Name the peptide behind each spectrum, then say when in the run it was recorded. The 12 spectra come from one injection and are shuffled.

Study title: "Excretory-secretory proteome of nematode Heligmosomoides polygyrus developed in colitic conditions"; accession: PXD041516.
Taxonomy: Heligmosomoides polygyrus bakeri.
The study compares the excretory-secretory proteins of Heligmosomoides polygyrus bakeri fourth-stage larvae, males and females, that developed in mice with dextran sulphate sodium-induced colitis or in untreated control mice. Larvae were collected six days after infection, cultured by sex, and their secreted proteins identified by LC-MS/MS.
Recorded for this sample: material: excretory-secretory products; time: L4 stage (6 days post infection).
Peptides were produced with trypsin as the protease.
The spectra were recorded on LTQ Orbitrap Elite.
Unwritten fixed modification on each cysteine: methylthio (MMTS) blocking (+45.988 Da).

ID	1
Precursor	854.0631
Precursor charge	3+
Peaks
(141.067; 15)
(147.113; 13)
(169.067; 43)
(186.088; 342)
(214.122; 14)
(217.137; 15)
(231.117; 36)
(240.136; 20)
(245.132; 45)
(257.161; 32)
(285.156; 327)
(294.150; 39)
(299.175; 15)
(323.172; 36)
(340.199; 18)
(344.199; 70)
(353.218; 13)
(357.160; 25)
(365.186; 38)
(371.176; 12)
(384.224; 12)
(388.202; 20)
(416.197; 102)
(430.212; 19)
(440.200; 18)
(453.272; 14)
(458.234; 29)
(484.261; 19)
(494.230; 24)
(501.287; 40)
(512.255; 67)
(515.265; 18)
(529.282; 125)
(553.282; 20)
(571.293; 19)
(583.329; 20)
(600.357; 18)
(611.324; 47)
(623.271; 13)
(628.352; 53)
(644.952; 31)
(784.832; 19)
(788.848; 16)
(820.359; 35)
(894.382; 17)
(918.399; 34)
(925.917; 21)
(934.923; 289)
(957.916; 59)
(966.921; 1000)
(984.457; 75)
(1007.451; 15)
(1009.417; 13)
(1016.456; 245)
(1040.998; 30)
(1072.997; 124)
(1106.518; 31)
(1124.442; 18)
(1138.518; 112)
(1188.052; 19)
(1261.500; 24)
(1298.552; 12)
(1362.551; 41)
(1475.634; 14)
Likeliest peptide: ANVMLVPMGATITHDDEAAEEAM(+15.99)K 0.99
Ion assignments:
966.921 → y18++
186.088 → b2+
285.156 → b3+
934.923 → y18-CH4SO++
1016.456 → y19++
529.282 → b5+
1072.997 → y20++
1138.518 → y21++
416.197 → b4+
984.457 → y19-CH4SO++
344.199 → VML internal
512.255 → b5-NH3+
957.916 → y18-H2O++
628.352 → b6+
611.324 → b6-NH3+
245.132 → ML internal
1362.551 → y12+
501.287 → a5+
294.150 → y2+
365.186 → y3+
231.117 → VM internal
918.399 → y17++
257.161 → a3+
1106.518 → y21-CH4SO++
1040.998 → y20-CH4SO++
357.160 → PMGA internal
1261.500 → y11+
494.230 → y4+
388.202 → a4+
571.293 → PMGATI internal
1188.052 → y22++
1124.442 → y10+
600.357 → a6+
894.382 → y8+
788.848 → y14++
1007.451 → y19-H2O++
217.137 → ML-CO internal
1475.634 → y13+
1009.417 → y9+
147.113 → y1+
623.271 → y5+
1298.552 → y12-CH4SO+
Eluted at 98.0 min

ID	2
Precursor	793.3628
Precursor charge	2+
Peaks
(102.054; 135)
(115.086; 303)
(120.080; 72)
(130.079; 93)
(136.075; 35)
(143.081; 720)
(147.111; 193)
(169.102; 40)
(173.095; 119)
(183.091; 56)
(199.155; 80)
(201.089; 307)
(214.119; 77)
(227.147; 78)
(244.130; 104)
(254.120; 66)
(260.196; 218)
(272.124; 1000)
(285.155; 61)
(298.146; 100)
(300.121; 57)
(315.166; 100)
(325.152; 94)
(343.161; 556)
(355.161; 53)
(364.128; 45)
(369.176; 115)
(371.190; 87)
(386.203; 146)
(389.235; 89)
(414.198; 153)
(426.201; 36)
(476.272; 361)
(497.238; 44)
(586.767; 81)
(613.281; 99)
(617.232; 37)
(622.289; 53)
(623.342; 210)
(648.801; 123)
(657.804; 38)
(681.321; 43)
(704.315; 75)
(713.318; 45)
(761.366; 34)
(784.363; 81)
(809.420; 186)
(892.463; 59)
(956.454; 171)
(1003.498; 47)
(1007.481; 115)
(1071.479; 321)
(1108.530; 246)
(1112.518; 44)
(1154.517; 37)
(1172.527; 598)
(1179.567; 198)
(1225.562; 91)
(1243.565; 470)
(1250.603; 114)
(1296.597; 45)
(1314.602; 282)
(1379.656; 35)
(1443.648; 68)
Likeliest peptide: AAEAATDM(+15.99)WFSELK 0.99
Ion assignments:
272.124 → b3+
143.081 → b2+
1172.527 → y9+
343.161 → b4+
1243.565 → y10+
476.272 → y4+
1071.479 → y8+
115.086 → a2+
1314.602 → y11+
1108.530 → y9-CH4SO+
260.196 → y2+
623.342 → y5+
1179.567 → y10-CH4SO+
147.111 → y1+
809.420 → y6+
956.454 → y7+
414.198 → b5+
386.203 → a5+
102.054 → immonium E
648.801 → y11-H2O++
1007.481 → y8-CH4SO+
1250.603 → y11-CH4SO+
244.130 → a3+
315.166 → a4+
613.281 → y10-H2O++
325.152 → b4-H2O+
1225.562 → y10-H2O+
389.235 → y3+
784.363 → precursor-H2O++
586.767 → y9++
120.080 → immonium F
1443.648 → y12+
622.289 → y10++
1296.597 → y11-H2O+
713.318 → y12-H2O++
497.238 → b6-H2O+
657.804 → y11++
1154.517 → y9-H2O+
761.366 → precursor-CH4SO++
Eluted at 107.2 min

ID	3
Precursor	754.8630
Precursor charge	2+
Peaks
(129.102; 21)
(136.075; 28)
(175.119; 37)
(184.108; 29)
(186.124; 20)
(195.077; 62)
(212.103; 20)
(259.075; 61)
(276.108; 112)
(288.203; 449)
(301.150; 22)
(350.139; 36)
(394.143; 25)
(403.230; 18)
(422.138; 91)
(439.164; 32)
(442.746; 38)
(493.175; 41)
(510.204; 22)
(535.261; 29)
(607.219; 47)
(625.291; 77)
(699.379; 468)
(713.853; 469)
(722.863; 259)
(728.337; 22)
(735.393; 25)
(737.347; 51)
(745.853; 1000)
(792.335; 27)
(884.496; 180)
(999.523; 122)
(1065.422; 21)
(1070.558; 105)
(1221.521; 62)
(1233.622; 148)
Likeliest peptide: QM(+15.99)YADGKPQADIR 0.99
Ion assignments:
745.853 → precursor-H2O++
699.379 → y6+
288.203 → y2+
722.863 → precursor-CH4SO++
884.496 → y8+
1233.622 → y11+
999.523 → y9+
1070.558 → y10+
422.138 → b3-NH3+
1221.521 → b11+
259.075 → b2-NH3+
607.219 → b5-H2O+
493.175 → b4-NH3+
442.746 → y8++
175.119 → y1+
439.164 → b3+
136.075 → immonium Y
792.335 → b7-H2O+
510.204 → b4+
301.150 → DGK internal
186.124 → GK internal
212.103 → b2-CH4SO+
403.230 → y3+
Eluted at 35.7 min

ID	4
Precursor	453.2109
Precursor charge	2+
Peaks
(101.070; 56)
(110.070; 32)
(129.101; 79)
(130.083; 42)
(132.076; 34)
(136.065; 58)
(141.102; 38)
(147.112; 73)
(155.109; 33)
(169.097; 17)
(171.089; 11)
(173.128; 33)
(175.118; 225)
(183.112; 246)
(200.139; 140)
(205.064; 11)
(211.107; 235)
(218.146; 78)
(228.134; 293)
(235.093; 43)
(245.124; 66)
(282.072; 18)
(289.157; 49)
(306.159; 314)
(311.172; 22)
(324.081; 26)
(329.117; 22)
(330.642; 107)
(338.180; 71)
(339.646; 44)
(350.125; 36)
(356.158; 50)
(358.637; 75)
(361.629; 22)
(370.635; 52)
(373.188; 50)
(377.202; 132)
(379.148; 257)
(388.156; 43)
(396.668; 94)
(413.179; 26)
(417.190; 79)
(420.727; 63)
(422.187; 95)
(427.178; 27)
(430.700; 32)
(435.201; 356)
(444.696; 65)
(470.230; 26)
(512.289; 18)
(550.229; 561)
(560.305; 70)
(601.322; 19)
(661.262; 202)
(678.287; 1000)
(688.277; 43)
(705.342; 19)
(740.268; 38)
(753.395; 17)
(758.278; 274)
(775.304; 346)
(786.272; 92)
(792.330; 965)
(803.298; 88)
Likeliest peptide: LNQDEMR 0.99
Ion assignments:
678.287 → y5+
792.330 → y6+
550.229 → y4+
435.201 → y3+
775.304 → y6-NH3+
306.159 → y2+
228.134 → b2+
211.107 → b2-NH3+
175.118 → y1+
661.262 → y5-NH3+
200.139 → a2+
330.642 → y5-H2O++
396.668 → y6++
417.190 → y3-H2O+
338.180 → b3-H2O+
444.696 → precursor-NH3++
101.070 → immonium Q
339.646 → y5++
388.156 → y6-NH3++
Eluted at 30.4 min

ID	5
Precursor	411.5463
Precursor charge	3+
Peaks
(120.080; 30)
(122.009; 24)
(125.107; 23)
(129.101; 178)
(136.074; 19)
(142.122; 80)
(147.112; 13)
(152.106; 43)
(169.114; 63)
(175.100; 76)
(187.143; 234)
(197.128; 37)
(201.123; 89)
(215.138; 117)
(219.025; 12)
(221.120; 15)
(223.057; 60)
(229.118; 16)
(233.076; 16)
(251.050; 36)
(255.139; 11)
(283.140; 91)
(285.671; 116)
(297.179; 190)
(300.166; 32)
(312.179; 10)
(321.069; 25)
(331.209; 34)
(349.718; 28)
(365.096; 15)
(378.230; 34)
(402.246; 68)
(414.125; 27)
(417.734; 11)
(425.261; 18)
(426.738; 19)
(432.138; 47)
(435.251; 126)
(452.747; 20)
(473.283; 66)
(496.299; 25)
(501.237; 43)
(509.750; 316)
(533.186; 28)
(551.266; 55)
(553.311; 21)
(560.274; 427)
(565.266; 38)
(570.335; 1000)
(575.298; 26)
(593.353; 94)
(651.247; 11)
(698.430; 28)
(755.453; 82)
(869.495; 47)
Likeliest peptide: LTCNGKPAAGVR 0.99
Ion assignments:
570.335 → y6+
560.274 → y11++
509.750 → y10++
187.143 → a2+
435.251 → y9++
215.138 → b2+
285.671 → y6++
755.453 → y8+
402.246 → y4+
473.283 → y5+
223.057 → TC-CO internal
551.266 → y11-H2O++
869.495 → y9+
501.237 → y10-NH3++
197.128 → b2-H2O+
251.050 → TC internal
378.230 → y8++
331.209 → y3+
300.166 → NGK internal
349.718 → y7++
698.430 → y7+
321.069 → CNG internal
553.311 → y6-NH3+
426.738 → y9-NH3++
365.096 → TCN internal
Eluted at 43.4 min

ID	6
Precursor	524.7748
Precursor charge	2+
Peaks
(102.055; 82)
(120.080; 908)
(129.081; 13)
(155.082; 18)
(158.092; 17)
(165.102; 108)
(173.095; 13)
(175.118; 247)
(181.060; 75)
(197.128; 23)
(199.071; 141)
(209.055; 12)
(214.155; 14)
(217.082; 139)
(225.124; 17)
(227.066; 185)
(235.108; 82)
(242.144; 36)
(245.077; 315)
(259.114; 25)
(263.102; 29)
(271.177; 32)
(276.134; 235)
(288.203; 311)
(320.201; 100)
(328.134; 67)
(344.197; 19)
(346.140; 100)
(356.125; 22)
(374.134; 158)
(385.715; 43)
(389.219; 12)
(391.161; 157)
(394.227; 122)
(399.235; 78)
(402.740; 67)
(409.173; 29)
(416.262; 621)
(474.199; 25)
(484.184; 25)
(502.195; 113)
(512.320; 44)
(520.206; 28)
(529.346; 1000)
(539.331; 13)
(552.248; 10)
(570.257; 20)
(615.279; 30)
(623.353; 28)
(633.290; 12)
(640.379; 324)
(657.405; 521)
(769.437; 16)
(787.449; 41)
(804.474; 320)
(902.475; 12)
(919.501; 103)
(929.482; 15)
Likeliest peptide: EDFQLQLR 0.99
Ion assignments:
529.346 → y4+
120.080 → immonium F
416.262 → y3+
657.405 → y5+
640.379 → y5-NH3+
804.474 → y6+
245.077 → b2+
288.203 → y2+
175.118 → y1+
276.134 → FQ internal
227.066 → b2-H2O+
374.134 → b3-H2O+
391.161 → DFQ internal
217.082 → a2+
394.227 → y6-NH3++
502.195 → b4-H2O+
919.501 → y7+
102.055 → a1+
235.108 → DF-CO internal
399.235 → y3-NH3+
402.740 → y6++
512.320 → y4-NH3+
787.449 → y6-NH3+
271.177 → y2-NH3+
615.279 → b5-H2O+
263.102 → DF internal
520.206 → b4+
158.092 → y1-NH3+
389.219 → FQL internal
633.290 → b5+
902.475 → y7-NH3+
Eluted at 86.0 min

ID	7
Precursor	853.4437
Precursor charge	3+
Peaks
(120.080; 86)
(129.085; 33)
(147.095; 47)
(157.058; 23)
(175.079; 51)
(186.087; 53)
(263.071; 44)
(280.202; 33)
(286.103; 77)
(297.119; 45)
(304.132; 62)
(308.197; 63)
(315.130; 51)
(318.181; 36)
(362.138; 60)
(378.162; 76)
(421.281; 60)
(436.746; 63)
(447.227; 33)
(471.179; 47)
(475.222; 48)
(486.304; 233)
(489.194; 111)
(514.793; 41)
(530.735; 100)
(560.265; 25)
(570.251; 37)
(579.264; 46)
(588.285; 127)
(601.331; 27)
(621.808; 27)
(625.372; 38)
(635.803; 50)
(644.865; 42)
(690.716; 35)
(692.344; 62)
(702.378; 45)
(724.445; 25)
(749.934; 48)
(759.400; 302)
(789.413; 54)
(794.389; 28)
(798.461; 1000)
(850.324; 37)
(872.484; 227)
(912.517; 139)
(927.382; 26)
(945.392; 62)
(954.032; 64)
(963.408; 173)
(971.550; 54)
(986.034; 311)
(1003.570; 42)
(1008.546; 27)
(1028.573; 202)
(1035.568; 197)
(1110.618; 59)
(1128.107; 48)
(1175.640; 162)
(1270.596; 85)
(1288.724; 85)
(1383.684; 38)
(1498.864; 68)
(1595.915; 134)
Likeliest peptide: SSEGQVM(+15.99)DLPPILFGVLGTDPNKK 0.99
Ion assignments:
798.461 → y15++
986.034 → y18++
759.400 → y7+
486.304 → y4+
872.484 → y8+
1028.573 → y10+
1035.568 → y19++
963.408 → b9+
1175.640 → y11+
912.517 → y17++
1595.915 → y15+
489.194 → b5+
120.080 → immonium F
1270.596 → b12+
1288.724 → y12+
286.103 → b3-H2O+
1498.864 → y14+
954.032 → y18-CH4SO++
436.746 → y8++
308.197 → LPP internal
945.392 → b9-H2O+
362.138 → VM(+15.99)D internal
421.281 → LPPI internal
971.550 → y9+
186.087 → GQ internal
315.130 → EGQ internal
749.934 → y14++
1128.107 → y21++
475.222 → VM(+15.99)DL internal
471.179 → b5-H2O+
702.378 → y6+
297.119 → EGQ-H2O internal
263.071 → M(+15.99)D internal
644.865 → y12++
1003.570 → y19-CH4SO++
514.793 → y10++
1383.684 → b13+
625.372 → PPILFG internal
570.251 → b6-H2O+
850.324 → b8+
318.181 → LFG internal
601.331 → y5+
157.058 → b2-H2O+
Eluted at 142.4 min

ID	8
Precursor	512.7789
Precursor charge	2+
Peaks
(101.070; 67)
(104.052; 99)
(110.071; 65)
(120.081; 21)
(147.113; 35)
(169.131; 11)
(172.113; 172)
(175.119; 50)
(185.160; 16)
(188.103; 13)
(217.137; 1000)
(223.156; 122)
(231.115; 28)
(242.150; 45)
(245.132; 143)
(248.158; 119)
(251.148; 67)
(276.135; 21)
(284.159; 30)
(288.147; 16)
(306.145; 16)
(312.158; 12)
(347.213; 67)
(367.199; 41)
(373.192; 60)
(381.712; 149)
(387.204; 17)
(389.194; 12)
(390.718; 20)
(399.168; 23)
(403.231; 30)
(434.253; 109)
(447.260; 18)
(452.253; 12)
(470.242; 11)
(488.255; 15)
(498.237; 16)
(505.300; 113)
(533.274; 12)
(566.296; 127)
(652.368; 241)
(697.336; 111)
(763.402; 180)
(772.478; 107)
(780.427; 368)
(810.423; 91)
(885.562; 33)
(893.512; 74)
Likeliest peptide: MIQFASVTK 0.99
Ion assignments:
217.137 → a2+
780.427 → y7+
652.368 → y6+
763.402 → y7-NH3+
381.712 → y7-H2O++
245.132 → b2+
248.158 → y2+
505.300 → y5+
104.052 → immonium M
893.512 → y8+
101.070 → immonium Q
373.192 → b3+
242.150 → IQ internal
147.113 → y1+
120.081 → immonium F
276.135 → QF internal
390.718 → y7++
447.260 → y8++
306.145 → FAS internal
Probably mixed in: TNLMYLDR, charge 2, m/z 513.26; its peaks: y1+ 175.119, y3+ 403.231, y4+ 566.296, y5+ 697.336, y6+ 810.423
Eluted at 76.5 min

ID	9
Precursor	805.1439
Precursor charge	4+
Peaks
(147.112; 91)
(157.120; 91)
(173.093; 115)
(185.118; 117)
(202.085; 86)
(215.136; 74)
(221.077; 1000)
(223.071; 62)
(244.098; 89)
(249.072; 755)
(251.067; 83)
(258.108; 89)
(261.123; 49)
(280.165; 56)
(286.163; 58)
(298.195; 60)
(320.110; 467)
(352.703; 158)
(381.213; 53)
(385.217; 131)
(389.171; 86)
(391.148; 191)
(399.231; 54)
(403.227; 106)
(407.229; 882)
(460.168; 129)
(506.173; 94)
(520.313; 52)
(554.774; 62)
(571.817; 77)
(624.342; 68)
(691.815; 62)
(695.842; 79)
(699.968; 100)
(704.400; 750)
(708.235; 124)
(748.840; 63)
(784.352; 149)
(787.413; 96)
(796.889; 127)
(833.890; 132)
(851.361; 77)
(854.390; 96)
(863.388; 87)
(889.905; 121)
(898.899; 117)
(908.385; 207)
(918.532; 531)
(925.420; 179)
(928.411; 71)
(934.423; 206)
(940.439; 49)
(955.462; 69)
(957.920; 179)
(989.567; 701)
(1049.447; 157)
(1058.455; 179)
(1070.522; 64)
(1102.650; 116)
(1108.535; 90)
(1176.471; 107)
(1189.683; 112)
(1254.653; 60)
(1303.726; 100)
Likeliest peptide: CVAADSDPNTRPGIEENVNSLAITPSIPYK 0.99
Ion assignments:
221.077 → a2+
407.229 → y3+
249.072 → b2+
704.400 → y6+
989.567 → y9+
918.532 → y8+
320.110 → b3+
908.385 → b17++
391.148 → b4+
1058.455 → b20++
957.920 → b18++
352.703 → y6++
1049.447 → b20-H2O++
708.235 → b7+
1102.650 → y10+
1189.683 → y11+
1176.471 → b11+
403.227 → y7++
1303.726 → y12+
506.173 → b5+
147.112 → y1+
258.108 → AAD internal
851.361 → b16++
520.313 → y4+
261.123 → PY internal
Eluted at 106.8 min

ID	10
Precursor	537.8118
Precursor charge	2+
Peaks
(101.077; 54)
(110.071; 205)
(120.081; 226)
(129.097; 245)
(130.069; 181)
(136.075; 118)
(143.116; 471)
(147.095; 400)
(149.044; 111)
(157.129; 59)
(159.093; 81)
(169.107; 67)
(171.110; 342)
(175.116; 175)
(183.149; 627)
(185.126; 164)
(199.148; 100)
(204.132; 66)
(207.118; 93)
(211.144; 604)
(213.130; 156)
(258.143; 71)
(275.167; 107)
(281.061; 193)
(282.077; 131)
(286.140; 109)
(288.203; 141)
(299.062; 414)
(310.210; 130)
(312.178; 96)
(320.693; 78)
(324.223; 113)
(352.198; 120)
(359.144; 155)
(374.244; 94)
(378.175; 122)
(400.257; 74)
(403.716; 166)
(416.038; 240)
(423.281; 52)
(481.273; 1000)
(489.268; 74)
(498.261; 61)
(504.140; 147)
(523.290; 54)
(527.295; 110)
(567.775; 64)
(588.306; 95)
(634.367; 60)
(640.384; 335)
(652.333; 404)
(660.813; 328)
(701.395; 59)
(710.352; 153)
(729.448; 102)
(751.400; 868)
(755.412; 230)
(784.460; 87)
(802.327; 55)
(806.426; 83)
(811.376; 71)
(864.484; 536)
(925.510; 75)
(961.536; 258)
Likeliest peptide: LPIVYDVQK 0.99
Ion assignments:
481.273 → y8++
751.400 → y6+
183.149 → a2+
211.144 → b2+
864.484 → y7+
652.333 → y5+
961.536 → y8+
136.075 → immonium Y
275.167 → y2+
588.306 → PIVYD internal
374.244 → y3+
489.268 → y4+
258.143 → y2-NH3+
701.395 → b6+
Eluted at 76.8 min

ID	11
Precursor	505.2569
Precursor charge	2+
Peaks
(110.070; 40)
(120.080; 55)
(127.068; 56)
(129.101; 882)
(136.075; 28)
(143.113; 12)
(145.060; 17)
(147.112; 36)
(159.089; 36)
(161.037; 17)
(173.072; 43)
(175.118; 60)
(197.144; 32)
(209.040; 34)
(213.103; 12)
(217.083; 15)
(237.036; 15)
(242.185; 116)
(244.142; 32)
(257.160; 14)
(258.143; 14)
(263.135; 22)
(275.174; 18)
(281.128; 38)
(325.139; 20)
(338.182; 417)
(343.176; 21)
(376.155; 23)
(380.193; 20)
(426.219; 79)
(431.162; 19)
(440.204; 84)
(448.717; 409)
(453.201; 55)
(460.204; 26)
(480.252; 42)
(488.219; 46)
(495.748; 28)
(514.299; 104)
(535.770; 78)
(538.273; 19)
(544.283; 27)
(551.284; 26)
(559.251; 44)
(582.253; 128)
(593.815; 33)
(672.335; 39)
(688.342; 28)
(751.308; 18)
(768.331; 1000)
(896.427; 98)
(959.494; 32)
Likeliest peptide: IKWEDYR 0.99
Ion assignments:
768.331 → y5+
338.182 → y2+
448.717 → y6++
582.253 → y4+
242.185 → b2+
896.427 → y6+
440.204 → y6-NH3++
175.118 → y1+
559.251 → KWED internal
672.335 → b5+
136.075 → immonium Y
376.155 → y5-NH3++
751.308 → y5-NH3+
Eluted at 59.5 min

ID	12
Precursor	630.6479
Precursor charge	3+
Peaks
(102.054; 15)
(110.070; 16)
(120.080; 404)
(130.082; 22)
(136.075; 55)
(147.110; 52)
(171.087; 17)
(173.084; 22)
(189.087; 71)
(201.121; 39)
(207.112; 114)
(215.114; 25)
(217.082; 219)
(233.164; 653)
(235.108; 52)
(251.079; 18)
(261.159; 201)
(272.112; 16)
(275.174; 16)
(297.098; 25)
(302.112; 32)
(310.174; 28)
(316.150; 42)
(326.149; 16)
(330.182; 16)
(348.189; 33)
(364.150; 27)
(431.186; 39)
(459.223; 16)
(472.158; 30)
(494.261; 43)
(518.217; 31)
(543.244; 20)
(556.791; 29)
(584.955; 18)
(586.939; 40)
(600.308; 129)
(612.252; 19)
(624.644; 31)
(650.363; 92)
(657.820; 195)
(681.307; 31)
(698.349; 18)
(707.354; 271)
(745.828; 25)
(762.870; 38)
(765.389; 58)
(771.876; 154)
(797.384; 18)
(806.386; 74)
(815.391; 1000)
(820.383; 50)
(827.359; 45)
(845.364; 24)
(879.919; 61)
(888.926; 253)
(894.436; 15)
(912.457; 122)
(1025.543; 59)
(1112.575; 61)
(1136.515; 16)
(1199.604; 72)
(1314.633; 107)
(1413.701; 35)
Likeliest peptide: LFSEVDSSLFDRPSYK 0.99
Ion assignments:
815.391 → y14++
233.164 → a2+
120.080 → immonium F
707.354 → y12++
888.926 → y15++
217.082 → SE internal
261.159 → b2+
657.820 → y11++
771.876 → y13++
600.308 → y10++
912.457 → y7+
207.112 → FS-CO internal
1314.633 → y11+
650.363 → y5+
806.386 → y14-H2O++
1199.604 → y10+
189.087 → SE-CO internal
1112.575 → y9+
879.919 → y15-H2O++
1025.543 → y8+
765.389 → y6+
136.075 → immonium Y
235.108 → FS internal
494.261 → y4+
316.150 → SEV internal
201.121 → SL internal
762.870 → y13-H2O++
1413.701 → y12+
348.189 → b3+
624.644 → precursor-H2O+++
556.791 → y9++
310.174 → y2+
364.150 → FSE internal
698.349 → y12-H2O++
459.223 → b4-H2O+
330.182 → b3-H2O+
102.054 → immonium E
Eluted at 101.4 min